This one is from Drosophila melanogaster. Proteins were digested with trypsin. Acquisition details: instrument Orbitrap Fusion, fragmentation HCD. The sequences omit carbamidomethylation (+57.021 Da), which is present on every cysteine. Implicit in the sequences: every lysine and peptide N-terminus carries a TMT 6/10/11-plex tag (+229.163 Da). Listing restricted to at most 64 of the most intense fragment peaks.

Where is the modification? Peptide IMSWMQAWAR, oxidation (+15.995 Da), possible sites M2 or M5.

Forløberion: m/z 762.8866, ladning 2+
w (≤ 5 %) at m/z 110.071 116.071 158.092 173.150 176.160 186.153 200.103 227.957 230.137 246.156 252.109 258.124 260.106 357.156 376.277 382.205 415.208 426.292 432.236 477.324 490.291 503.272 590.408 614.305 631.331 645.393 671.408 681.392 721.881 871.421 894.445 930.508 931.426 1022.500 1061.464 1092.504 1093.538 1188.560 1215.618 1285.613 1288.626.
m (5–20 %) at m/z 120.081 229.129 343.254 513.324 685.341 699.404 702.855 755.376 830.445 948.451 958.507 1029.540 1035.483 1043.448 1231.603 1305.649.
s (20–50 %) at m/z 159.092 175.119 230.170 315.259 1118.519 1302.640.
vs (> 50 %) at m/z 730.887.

Assigned site M2: IM(ox)SWMQAWAR. Judged by b2 at 490.291, y7 at 948.451 and y8 at 1035.483, the fit is to M2 and not to M5.

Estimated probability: 99%
Fragment matches: y1-NH3 = 158.092, imm(W) = 159.092, y1 = 175.119, y2-NH3 = 229.129, tag ion = 230.170, y2 = 246.156, a1 = 315.259, b1 = 343.254, y3-NH3 = 415.208, b2-CH4SO = 426.292, y3 = 432.236, b2 = 490.291, y4 = 503.272, b3-CH4SO = 513.324, y5-NH3 = 614.305, y5 = 631.331, b4-CH4SO = 699.404, p-CH4SO++ = 730.887, b5-CH4SO = 830.445, b5 = 894.445, y7-NH3 = 931.426, y7 = 948.451, b6-CH4SO = 958.507, b6 = 1022.500, b7-CH4SO = 1029.540, y8 = 1035.483, b7 = 1093.538, y9-CH4SO = 1118.519, b8-CH4SO = 1215.618